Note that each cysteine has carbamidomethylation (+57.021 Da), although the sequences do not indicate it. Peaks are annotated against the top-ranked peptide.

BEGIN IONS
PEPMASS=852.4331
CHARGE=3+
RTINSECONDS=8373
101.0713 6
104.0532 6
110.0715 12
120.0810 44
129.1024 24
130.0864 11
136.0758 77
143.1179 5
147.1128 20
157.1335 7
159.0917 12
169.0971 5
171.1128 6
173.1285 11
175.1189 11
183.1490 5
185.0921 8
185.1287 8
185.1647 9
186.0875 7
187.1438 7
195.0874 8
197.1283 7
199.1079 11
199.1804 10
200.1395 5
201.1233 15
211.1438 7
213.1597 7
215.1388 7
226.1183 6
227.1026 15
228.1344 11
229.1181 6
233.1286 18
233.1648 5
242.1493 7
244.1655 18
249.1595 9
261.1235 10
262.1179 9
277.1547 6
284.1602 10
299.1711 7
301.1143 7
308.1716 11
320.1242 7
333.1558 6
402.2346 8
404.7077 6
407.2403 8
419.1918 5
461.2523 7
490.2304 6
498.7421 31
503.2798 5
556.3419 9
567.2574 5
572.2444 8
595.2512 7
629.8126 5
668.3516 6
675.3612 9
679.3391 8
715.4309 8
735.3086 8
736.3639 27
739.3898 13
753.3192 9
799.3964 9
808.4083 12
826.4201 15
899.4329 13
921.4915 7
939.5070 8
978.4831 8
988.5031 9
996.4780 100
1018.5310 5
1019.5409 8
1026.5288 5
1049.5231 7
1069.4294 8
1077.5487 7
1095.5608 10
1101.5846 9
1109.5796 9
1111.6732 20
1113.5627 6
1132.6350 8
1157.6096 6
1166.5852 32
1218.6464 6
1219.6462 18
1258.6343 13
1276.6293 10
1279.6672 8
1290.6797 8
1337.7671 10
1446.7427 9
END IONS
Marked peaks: 147.1128 -> y1 | 244.1655 -> y2 | 402.2346 -> y4 | 679.3391 -> y7 | 736.3639 -> y8 | 899.4329 -> y9 | 996.4780 -> y10 | 498.7421 -> y10(2+) | 1166.5852 -> y12 | 1279.6672 -> y13 | 195.0874 -> b2 | 308.1716 -> b3 | 407.2403 -> b4 | 668.3516 -> b6 | 739.3898 -> b7 | 826.4201 -> b8 | 939.5070 -> b9 | 1026.5288 -> b10 | 1113.5627 -> b11 | 1276.6293 -> b12 | 1446.7427 -> b14 | 129.1024 -> y1-H2O | 130.0864 -> y1-NH3 | 490.2304 -> y10-NH3(2+) | 808.4083 -> b8-H2O | 404.7077 -> b8-H2O(2+) | 921.4915 -> b9-H2O | 461.2523 -> b9-H2O(2+) | 1095.5608 -> b11-H2O | 629.8126 -> b12-H2O(2+) | 143.1179 -> internal-LG-CO | 169.0971 -> internal-AP | 171.1128 -> internal-LG | 173.1285 -> internal-SI-CO | 183.1490 -> internal-LP-CO | 185.1647 -> internal-LV-CO | 186.0875 -> internal-NA | 201.1233 -> internal-SI | 211.1438 -> internal-LP | 213.1597 -> internal-LV | 233.1286 -> internal-PY-CO | 249.1595 -> internal-YL-CO | 261.1235 -> internal-PY | 262.1179 -> internal-FN | 277.1547 -> internal-YL | 333.1558 -> internal-FNA | 419.1918 -> internal-YSAP | 595.2512 -> internal-PYGGGY | 110.0715 -> imm. H | 120.0810 -> imm. F | 136.0758 -> imm. Y
Candidates:
#1 GHLVFNASISSYLGLPYGGGYSAPK (prob. 0.99)
PTMs: none
Formula: C119H175N29O34
Monoisotopic mass: 2554.2856 Da
Precursor mass error: -3.2 ppm
Share of listed intensity explained: 64%
Cleavages seen: 19 of 24
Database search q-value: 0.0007

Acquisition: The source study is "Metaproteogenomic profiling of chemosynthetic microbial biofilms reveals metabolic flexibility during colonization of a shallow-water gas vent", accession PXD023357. Experimental condition: organism: microbial mat metagenome (Epsilon- and Gammaproteobacteria); material: filamentous microbial biofilm; setting: shallow-water marine gas vent, about 3 m depth; extract: total protein, Laemmli buffer and urea, in-gel trypsin digest; method: label-free nanoLC-MS/MS, C18, Q Exactive HF, data-dependent acquisition. The protein sample was treated with trypsin for digestion.